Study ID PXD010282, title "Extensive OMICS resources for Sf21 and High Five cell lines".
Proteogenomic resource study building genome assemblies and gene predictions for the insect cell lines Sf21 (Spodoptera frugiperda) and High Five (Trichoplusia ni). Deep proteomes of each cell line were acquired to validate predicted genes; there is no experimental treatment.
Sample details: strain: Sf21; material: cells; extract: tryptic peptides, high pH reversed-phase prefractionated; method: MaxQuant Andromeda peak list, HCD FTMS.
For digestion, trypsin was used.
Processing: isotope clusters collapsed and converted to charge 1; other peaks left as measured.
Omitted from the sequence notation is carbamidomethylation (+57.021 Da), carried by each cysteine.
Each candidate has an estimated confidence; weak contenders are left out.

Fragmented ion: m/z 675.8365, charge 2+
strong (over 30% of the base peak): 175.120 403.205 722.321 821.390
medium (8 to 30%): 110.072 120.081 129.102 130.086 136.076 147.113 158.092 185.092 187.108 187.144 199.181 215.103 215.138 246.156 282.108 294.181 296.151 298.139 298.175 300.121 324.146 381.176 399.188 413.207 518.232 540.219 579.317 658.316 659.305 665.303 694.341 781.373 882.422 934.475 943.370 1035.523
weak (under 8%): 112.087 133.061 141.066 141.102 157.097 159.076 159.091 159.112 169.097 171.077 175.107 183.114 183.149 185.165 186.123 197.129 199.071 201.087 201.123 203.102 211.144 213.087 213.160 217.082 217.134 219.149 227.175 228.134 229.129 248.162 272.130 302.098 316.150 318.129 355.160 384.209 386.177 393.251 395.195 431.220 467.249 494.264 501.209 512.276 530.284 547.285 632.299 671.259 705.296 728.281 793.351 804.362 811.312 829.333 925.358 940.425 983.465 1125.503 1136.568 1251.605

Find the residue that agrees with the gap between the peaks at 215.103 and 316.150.
Gap of 101.047 observed, consistent with residue mass 101.048 for threonine (T).

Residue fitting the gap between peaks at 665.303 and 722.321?
It works out to 57.018, which fits glycine (G) (residue mass 57.021).

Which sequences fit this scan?
VDTTLVGFDNNR, firm, 99%

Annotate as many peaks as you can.
722.32 y6+, 821.39 y7+, 403.21 y3+, 175.12 y1+, 934.48 y8+, 129.10 internal-VG-CO, 215.10 b2+, 120.08 imm(F), 300.12 internal-DTT-H2O, 185.09 internal-TT-H2O, 399.19 b4-H2O+, 665.30 y5+, 1035.52 y9+, 298.14 b3-H2O+, 215.14 internal-TL, 158.09 y1-NH3+, 187.14 internal-TL-CO, 187.11 a2+, 518.23 y4+, 185.17 internal-LV-CO, 705.30 y6-NH3+, 217.08 internal-DT, 1136.57 y10+, 316.15 b3+, 213.16 internal-LV, 512.28 b5-H2O+, 203.10 internal-TT, 386.18 y3-NH3+, 197.13 internal-TL-H2O, 157.10 internal-VG, 318.13 internal-DTT, 804.36 y7-NH3+, 175.11 internal-TT-CO, 530.28 b5+, 501.21 y4-NH3+, 199.07 internal-DT-H2O, 112.09 imm(R-NH3), 1251.61 y11+